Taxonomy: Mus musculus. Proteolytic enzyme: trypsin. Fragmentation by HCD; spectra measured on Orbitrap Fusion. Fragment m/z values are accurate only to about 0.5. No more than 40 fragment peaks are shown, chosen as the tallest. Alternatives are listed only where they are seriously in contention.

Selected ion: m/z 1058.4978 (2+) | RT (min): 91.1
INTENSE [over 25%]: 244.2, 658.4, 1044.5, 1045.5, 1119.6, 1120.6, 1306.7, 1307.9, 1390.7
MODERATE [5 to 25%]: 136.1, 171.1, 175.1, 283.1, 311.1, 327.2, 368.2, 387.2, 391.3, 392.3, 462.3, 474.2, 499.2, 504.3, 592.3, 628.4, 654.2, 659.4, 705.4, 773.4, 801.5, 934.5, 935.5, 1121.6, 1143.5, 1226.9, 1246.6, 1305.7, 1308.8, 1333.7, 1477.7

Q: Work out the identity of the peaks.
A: 171.1 = b2, 244.2 = y2, 327.2 = b4-18, 391.3 = y3, 462.3 = y4, 474.2 = b5-18, 658.4 = y6, 659.4 = y6 isotope, 773.4 = y7, 1044.5 = y10, 1045.5 = y10 isotope, 1143.5 = y11, 1246.6 = y12, 1333.7 = y13, 1390.7 = y14, 1477.7 = y15

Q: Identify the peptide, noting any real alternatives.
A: AVSSFFSGSCVPCADPVAFPK, probability 99%